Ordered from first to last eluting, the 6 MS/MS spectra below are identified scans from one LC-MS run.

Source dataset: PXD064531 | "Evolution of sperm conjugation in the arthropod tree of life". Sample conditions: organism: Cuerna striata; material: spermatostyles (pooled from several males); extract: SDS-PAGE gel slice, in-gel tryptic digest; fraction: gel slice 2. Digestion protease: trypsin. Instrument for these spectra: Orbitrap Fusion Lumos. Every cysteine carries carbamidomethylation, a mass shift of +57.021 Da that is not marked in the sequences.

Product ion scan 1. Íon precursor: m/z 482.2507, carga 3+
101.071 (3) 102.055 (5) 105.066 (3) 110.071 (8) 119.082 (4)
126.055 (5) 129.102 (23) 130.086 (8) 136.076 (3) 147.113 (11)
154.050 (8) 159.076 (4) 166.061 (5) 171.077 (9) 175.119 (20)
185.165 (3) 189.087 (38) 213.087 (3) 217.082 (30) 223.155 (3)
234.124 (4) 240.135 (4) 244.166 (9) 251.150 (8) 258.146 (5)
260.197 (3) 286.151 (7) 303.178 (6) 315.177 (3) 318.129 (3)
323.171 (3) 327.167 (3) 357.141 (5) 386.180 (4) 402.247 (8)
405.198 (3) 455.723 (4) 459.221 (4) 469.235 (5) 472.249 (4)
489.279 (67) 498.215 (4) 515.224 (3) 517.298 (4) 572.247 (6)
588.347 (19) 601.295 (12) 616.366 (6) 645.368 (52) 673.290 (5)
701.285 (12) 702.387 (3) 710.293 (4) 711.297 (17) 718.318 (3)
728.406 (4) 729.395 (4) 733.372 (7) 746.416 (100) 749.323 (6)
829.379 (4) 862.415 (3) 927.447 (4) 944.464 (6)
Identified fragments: 147.113: y1 +K, 260.197: y2 +L, 517.298: y4 +EQ, 616.366: y5 +V, 386.180: b3 +NRD, 515.224: b4 +E, 572.247: b5 +G, 701.285: b6 +E, 829.379: b7 +K, 129.102: y1-H2O, 130.086: y1-NH3, 455.723: b8-H2O^2, 673.290: a6, 101.071: imm. Q, 102.055: imm. E
Peptide call: NRDEGEKVEQLK (probable)

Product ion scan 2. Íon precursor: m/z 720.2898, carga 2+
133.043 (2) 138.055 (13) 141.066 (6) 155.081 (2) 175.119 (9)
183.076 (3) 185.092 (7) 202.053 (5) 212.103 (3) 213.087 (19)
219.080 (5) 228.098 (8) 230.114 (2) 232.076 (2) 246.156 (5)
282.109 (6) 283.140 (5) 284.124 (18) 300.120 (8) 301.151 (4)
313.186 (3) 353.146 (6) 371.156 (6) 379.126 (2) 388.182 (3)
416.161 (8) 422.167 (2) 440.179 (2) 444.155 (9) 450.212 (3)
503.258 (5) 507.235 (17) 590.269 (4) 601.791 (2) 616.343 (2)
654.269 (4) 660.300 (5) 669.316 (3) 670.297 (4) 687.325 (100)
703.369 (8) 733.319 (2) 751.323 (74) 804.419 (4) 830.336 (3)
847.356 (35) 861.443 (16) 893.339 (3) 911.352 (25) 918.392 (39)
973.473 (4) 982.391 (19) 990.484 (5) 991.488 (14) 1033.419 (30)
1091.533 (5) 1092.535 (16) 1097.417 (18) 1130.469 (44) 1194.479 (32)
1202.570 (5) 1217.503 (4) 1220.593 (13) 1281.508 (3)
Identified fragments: 175.119: y1 +R, 450.212: y4 +GSM, 507.235: y5 +G, 654.269: y6 +M[Oxidation], 751.323: y7 +P, 911.352: y8 +C, 982.391: y9 +A, 1097.417: y10 +D, 1194.479: y11 +P, 1281.508: y12 +S, 590.269: y6-CH4SO, 687.325: y7-CH4SO, 733.319: y7-H2O, 847.356: y8-CH4SO, 893.339: y8-H2O, 918.392: y9-CH4SO, 1033.419: y10-CH4SO, 1130.469: y11-CH4SO, 1217.503: y12-CH4SO, 141.066: b2-H2O, 228.098: b3-H2O, 440.179: b5-H2O, 282.109: int. SPD-H2O, 284.124: int. PDA, 300.120: int. SPD, 371.156: int. SPDA, 444.155: int. PDAC, 133.043: imm. C(cam)
Peptide call: GTSPDACPM[Oxidation]GGSMR (secure)
Probable co-eluting peptide: AM[Oxidation]QTEGTSIQEAR [z=2] - 219.080: b2, 246.156: y2, 503.258: y4, 616.343: y5, 703.369: y6, 804.419: y7, 861.443: y8, 990.484: y9, 1091.533: y10

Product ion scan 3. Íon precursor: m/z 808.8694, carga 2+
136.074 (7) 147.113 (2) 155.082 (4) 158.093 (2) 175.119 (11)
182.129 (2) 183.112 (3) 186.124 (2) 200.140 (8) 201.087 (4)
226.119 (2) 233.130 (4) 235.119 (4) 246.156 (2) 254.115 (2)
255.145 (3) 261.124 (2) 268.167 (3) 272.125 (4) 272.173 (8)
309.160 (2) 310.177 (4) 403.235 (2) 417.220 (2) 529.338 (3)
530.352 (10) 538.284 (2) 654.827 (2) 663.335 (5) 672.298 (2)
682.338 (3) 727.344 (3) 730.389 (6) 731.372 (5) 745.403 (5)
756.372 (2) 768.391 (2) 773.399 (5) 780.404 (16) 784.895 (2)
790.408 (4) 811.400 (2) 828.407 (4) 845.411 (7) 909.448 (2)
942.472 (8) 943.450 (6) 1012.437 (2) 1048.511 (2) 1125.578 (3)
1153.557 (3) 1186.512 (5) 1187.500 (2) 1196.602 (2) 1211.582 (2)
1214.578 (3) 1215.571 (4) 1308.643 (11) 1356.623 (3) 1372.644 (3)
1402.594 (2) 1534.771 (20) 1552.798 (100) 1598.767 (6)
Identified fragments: 147.113: y1 +K, 310.177: y2 +Y, 682.338: y5 +KDE, 1186.512: y9, 1356.623: y11 +GL, 727.344: y12^2 +P, 261.124: b2 +YP, 233.130: a2, 136.074: imm. Y
Peptide call: YPGLCTNEKDEYK (probable)

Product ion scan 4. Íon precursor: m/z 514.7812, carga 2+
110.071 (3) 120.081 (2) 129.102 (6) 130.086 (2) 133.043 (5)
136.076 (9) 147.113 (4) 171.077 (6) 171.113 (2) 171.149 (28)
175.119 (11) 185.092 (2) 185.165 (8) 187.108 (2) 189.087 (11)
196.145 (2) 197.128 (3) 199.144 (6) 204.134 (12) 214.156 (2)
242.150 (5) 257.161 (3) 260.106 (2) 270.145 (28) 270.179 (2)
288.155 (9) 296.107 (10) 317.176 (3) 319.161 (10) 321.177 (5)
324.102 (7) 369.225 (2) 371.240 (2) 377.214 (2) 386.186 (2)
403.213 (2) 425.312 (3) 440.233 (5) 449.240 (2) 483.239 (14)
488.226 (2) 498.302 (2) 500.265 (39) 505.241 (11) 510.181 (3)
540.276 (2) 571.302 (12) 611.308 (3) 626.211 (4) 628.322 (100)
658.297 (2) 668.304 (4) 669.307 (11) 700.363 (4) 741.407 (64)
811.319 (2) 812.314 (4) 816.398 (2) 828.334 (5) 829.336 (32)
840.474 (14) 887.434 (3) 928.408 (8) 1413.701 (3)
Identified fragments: 175.119: y1 +R, 403.213: y3 +PM, 500.265: y4 +P, 571.302: y5 +A, 628.322: y6 +G, 741.407: y7 +I, 840.474: y8 +V, 189.087: b2 +TS, 288.155: b3 +V, 386.186: y3-NH3, 483.239: y4-NH3, 171.077: b2-H2O, 270.145: b3-H2O, 171.113: int. IG, 187.108: int. SV, 242.150: int. IGA, 270.179: int. VIG
Peptide call: TSVIGAPPMR (secure)
Probable co-eluting peptide: VVCYWDGK [z=2] - 147.113: y1, 199.144: b2, 204.134: y2, 319.161: y3, 505.241: y4, 668.304: y5, 828.334: y6

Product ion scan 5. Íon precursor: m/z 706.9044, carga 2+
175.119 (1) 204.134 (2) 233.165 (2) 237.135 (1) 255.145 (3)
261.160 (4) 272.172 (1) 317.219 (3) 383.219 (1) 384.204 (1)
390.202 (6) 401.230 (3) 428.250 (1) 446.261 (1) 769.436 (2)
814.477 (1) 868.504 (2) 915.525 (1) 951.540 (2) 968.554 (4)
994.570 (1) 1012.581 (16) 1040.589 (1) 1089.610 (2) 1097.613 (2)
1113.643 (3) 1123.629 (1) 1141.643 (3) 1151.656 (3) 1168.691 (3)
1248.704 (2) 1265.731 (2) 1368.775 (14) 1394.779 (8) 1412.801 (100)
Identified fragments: 175.119: y1 +R, 272.172: y2 +P, 814.477: y8, 915.525: y9 +T, 1012.581: y10 +P, 1168.691: y11 +R, 1265.731: y12 +P, 401.230: b3 +FPR, 769.436: b7, 868.504: b8 +V, 1040.589: b10 +TA, 1141.643: b11 +T, 255.145: y2-NH3, 994.570: y10-H2O, 1151.656: y11-NH3, 1248.704: y12-NH3, 383.219: b3-H2O, 384.204: b3-NH3, 951.540: b9-H2O, 1123.629: b11-H2O, 1113.643: a11, 1412.801: precursor
Peptide call: FPRPTAVVTATPR (secure)

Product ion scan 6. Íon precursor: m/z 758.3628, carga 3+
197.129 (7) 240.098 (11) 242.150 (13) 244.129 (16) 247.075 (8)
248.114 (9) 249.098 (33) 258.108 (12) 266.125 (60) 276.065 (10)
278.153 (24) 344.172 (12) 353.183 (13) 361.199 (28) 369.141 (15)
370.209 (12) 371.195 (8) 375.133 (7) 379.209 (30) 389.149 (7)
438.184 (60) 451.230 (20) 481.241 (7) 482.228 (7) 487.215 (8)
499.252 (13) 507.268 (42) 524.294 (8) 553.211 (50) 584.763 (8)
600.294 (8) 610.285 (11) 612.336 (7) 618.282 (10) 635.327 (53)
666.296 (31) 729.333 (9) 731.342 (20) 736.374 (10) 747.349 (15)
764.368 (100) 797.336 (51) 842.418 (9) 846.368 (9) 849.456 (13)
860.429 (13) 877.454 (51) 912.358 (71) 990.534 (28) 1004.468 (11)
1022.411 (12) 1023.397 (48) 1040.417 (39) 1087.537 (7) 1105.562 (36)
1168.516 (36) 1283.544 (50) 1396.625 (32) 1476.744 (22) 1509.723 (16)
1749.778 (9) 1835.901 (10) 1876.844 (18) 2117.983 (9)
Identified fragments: 278.153: y2 +MK, 438.184: y3 +C, 553.211: y4 +D, 666.296: y5 +L, 797.336: y6 +M, 912.358: y7 +D, 1040.417: y8 +Q, 1168.516: y9 +K, 584.763: y9^2, 1283.544: y10 +D, 1396.625: y11 +L, 1509.723: y12 +L, 266.125: b2 +HQ, 379.209: b3 +L, 507.268: b4 +Q, 635.327: b5 +Q, 764.368: b6 +E, 877.454: b7 +L, 990.534: b8 +L, 1105.562: b9 +D, 1476.744: b12 +KQD, 1835.901: b15 +MLD, 1022.411: y8-H2O, 1023.397: y8-NH3, 1749.778: y14-NH3, 248.114: b2-H2O, 249.098: b2-NH3, 361.199: b3-H2O, 747.349: b6-NH3, 860.429: b7-NH3, 736.374: a6, 849.456: a7, 240.098: int. QE-H2O, 242.150: int. QL, 244.129: int. DK, 247.075: int. DM, 258.108: int. QE, 276.065: int. DC, 353.183: int. QEL-H2O, 370.209: int. QLQ, 371.195: int. QEL, 375.133: int. QDM, 389.149: int. LDC, 487.215: int. DKQD, 499.252: int. LQQE
Peptide call: HQLQQELLDKQDMLDCMK (secure)